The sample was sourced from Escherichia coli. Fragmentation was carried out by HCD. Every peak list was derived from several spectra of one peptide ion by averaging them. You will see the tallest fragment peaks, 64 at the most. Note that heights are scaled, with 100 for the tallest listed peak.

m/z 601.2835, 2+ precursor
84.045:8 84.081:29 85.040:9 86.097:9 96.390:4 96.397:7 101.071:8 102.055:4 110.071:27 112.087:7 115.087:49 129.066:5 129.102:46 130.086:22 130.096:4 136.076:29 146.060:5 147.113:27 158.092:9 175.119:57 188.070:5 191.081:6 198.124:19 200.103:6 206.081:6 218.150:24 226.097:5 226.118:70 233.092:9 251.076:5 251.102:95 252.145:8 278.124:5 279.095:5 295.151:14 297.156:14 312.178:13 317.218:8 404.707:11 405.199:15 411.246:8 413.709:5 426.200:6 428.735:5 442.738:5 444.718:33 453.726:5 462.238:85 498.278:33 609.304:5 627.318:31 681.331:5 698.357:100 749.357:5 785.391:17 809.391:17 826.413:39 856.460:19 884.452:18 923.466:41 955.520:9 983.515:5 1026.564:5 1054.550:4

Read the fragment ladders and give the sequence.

At charge 2+, a precursor m/z of 601.2835 gives a neutral mass of 1200.552 Da.

y ladder as read from the C-terminus, with water plus a proton (19.018) as the base:
y1 175.119: +156.101 = R
y2 312.178: +137.059 = H
y3 411.246: +99.068 = V
y4 498.278: +87.032 = S
y5 627.318: +129.040 = E
y6 698.357: +71.039 = A
y7 826.413: +128.056 = Q
y8 923.466: +97.053 = P
Step from the final y ion to the whole peptide (MH+): 278.09 = a gap consistent with D + Y, or F + M, or M + M(+15.99)

That gives {278.09}PQAESVHR; these steps do not settle the rest.

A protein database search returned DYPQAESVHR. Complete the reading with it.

- DY: calculated 278.090, observed 278.09
Calculated mass 1200.552 Da; observed 1200.552 Da.

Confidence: almost certain, 99%
Annotated peaks: 175.119 (y1), 312.178 (y2), 411.246 (y3), 498.278 (y4), 627.318 (y5), 698.357 (y6), 826.413 (y7), 413.709 (y7++), 923.466 (y8), 462.238 (y8++), 279.095 (b2), 158.092 (y1-NH3), 295.151 (y2-NH3), 609.304 (y5-H2O), 681.331 (y6-NH3), 809.391 (y7-NH3), 404.707 (y7-H2O++), 405.199 (y7-NH3++), 453.726 (y8-NH3++), 251.102 (a2), 198.124 (int. PQ-CO), 200.103 (int. QA), 226.118 (int. PQ), 297.156 (int. PQA), 426.200 (int. PQAE), 84.045 (imm(E-H2O)), 101.071 (imm(Q)), 102.055 (imm(E)), 110.071 (imm(H)), 112.087 (imm(R-NH3)), 136.076 (imm(Y))